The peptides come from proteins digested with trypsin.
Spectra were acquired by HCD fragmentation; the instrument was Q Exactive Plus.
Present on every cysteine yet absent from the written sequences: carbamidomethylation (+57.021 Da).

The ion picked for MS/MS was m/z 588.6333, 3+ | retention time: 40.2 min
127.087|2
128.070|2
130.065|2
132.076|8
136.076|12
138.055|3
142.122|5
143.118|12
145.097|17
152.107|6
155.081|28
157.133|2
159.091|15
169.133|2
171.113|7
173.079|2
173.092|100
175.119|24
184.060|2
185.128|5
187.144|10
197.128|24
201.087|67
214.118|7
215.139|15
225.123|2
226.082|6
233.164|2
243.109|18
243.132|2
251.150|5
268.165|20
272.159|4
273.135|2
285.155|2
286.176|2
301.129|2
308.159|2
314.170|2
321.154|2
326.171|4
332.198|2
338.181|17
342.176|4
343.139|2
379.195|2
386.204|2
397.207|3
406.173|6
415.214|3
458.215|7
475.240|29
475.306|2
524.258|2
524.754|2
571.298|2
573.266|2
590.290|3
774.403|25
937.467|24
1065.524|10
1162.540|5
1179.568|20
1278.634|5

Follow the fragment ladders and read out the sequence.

Taking the precursor at m/z 588.6333 with its charge of 3+, we get a neutral mass of 1762.878 Da.

y series, read from the C-terminus, starting from water plus a proton (19.018):
y1 175.119: +156.101 = R
y2 338.181: +163.062 = Y
y3 475.240: +137.059 = H
y5 774.403: +299.163 = a gap that could be L/I + W
y6 937.467: +163.064 = Y
y7 1065.524: +128.057 = Q
y8 1179.568: +114.044 = N
y9 1278.634: +99.066 = V
Subtract the last y ion from the whole peptide (MH+): 485.25 = an unassigned stretch

With a proton (1.007) as the starting point, the b ladder from the N-terminus reads:
b2 201.087: +200.080 = a gap that could be A + E
b3 314.170: +113.083 = L/I
b4 415.214: +101.044 = T

Given the precursor mass, the b ion at 415.214 and the y ion at 1278.634 break bonds that are 71.04 apart: A

Partial sequence: <gap 200.080>LTAVNQY<gap 299.163>HYR. Mass does not tell L from I, so L stands for either.

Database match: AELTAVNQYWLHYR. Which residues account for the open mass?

200.080: AE, 200.080 by calculation
299.163: WL, 299.163 by calculation
The peptide's calculated mass is 1762.879 Da.

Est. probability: 99%
Peaks accounted for: 136.076 = imm(Y), 143.118 = internal AV-CO, 159.091 = imm(W), 171.113 = internal AV, 173.092 = a2, 175.119 = y1, 187.144 = internal LT-CO, 197.128 = internal LT-H2O, 201.087 = b2, 214.118 = internal VN, 215.139 = internal LT, 225.123 = internal EL-H2O, 243.109 = internal NQ, 243.132 = internal EL, 251.150 = internal LH, 272.159 = internal TAV, 273.135 = internal HY-CO, 285.155 = internal AVN, 286.176 = a3, 301.129 = internal HY, 314.170 = b3, 321.154 = y2-NH3, 338.181 = y2, 342.176 = internal VNQ, 379.195 = y5-NH3(2+), 386.204 = internal TAVN, 397.207 = b4-H2O, 406.173 = internal NQY, 415.214 = b4, 458.215 = y3-NH3, 475.240 = y3, 524.754 = y7-NH3(2+), 571.298 = y4-NH3, 590.290 = y8(2+), 774.403 = y5, 937.467 = y6, 1065.524 = y7, 1162.540 = y8-NH3, 1179.568 = y8, 1278.634 = y9